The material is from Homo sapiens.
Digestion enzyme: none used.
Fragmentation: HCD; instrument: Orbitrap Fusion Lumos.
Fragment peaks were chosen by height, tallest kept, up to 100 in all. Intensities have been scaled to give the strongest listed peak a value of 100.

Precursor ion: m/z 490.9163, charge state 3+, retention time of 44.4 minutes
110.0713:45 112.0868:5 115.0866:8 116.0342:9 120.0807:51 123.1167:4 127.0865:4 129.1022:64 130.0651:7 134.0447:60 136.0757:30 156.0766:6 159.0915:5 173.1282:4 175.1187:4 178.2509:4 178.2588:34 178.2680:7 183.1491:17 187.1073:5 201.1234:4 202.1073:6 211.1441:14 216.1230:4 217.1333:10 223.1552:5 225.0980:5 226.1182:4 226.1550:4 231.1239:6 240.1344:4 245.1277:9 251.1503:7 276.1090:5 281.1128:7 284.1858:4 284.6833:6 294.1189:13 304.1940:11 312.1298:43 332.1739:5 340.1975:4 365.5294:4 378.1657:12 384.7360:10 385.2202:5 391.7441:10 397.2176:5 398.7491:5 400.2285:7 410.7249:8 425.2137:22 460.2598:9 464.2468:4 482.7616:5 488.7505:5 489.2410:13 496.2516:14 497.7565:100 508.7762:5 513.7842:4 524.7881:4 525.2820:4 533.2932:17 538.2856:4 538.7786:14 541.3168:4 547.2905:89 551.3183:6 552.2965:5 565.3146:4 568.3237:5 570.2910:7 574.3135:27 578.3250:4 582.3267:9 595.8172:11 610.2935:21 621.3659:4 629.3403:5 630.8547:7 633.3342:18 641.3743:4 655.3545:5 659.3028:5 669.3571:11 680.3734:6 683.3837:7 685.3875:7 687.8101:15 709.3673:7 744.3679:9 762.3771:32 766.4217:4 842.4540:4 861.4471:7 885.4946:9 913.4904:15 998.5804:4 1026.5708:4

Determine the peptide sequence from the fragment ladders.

The precursor's neutral mass is 1469.727 Da, given m/z 490.9163 and charge 3+.

We read the y series from the C-terminus, starting from water plus a proton (19.018):
y1 134.0447: +115.0269 = D
y2 281.1128: +147.0681 = F
y3 378.1657: +97.0529 = P
y5 633.3342: +255.1685 = tentatively R + V, order unknown
y6 762.3771: +129.0429 = E
y7 861.4471: +99.0700 = V
Remainder from the last y ion to MH+: 609.29 = an unread stretch

Reading from the N-terminal end, the b series starts at a proton (1.007):
b 312.1298: +311.1225 = an unread stretch
b 425.2137: +113.0839 = L/I
b 496.2516: +71.0379 = A
b 610.2935: +114.0419 = N
b 709.3673: +99.0738 = V

From these steps alone: <gap 311.1225>LANVE<gap 255.1685>PFD. Mass does not tell L from I, so L stands for either.

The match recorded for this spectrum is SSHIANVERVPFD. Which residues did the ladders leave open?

311.1225 Da is SSH, whose residues add up to 311.123.
255.1685 Da is RV, whose residues add up to 255.170.
Total: 1469.726 Da calculated, 1469.727 Da from the precursor.

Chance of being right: 99%
Peak labels:
110.0713  imm(H)
112.0868  imm(R-NH3)
116.0342  y1-H2O
120.0807  imm(F)
134.0447  y1
217.1333  int PF-CO
223.1552  int HI-CO
225.0980  int SH
245.1277  int PF
251.1503  int HI
281.1128  y2
294.1189  b3-H2O
312.1298  b3
378.1657  y3
385.2202  int VER
397.2176  a4
425.2137  b4
488.7505  b9-H2O++
489.2410  b9-NH3++
496.2516  b5
497.7565  b9++
538.2856  b10-H2O++
538.7786  b10-NH3++
547.2905  b10++
595.8172  b11++
610.2935  b6
633.3342  y5
669.3571  b12++
709.3673  b7
744.3679  y6-H2O
762.3771  y6
861.4471  y7